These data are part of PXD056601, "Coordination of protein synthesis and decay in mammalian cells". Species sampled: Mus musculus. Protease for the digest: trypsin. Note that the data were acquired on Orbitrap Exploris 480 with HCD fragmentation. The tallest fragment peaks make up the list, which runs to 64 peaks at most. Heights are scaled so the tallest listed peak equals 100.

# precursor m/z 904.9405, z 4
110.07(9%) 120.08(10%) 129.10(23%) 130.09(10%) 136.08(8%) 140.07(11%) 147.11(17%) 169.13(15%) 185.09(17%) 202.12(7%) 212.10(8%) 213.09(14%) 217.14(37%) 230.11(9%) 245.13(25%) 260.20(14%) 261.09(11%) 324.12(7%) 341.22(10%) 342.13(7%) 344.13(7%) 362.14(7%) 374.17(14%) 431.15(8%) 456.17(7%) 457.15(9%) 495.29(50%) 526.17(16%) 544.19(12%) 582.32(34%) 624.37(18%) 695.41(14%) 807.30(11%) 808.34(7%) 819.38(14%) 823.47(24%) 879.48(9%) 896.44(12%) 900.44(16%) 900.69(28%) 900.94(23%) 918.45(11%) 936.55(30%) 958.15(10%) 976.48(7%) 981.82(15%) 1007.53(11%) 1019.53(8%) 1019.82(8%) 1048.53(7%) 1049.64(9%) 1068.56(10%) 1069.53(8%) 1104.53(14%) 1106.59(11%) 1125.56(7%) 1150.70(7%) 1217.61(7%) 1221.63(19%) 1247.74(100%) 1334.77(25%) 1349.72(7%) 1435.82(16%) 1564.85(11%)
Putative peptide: QTEDSLANEQDHLASKEEELKDVQNMNFLLK - good, 90%
Formula: C153H246N42O57S; Monoisotopic mass: 3615.7363 Da; Error: -0.9 ppm; Matched intensity: 32%; Cleavages seen: 12 of 30; From protein: Kinectin (Ktn1, Q61595); Residues whose order the peaks leave open: Q1-T2, E3-D4, S5-L6, N8-L13, A14-L20, N25-L29
Peak labels: 110.07 [Imm-H], 120.08 [Imm-F], 129.10 [y1-18], 130.09 [y1-17], 147.11 [y1], 202.12 [a2], 212.10 [b2-18], 213.09 [b2-17], 230.11 [b2], 260.20 [y2], 342.13 [b3-17], 456.17 [b4-18], 544.19 [b5-17], 879.48 [y7], 900.44 [p-18^4], 900.69 [p-17^4], 900.94 [p-17^4 isotope], 958.15 [y24^3], 981.82 [y25^3], 1007.53 [y8], 1048.53 [y27^3], 1068.56 [y18^2], 1106.59 [y9], 1221.63 [y10], 1349.72 [y11]
Likely co-fragmented peptide: IMETSPTLLQISPGPPK, charge 2, m/z 905.00; its peaks: 245.13 [b2], 341.22 [y3], 374.17 [b3], 495.29 [y5], 582.32 [y6], 695.41 [y7], 823.47 [y8], 936.55 [y9], 1049.64 [y10], 1247.74 [y12], 1334.77 [y13], 1435.82 [y14], 1564.85 [y15]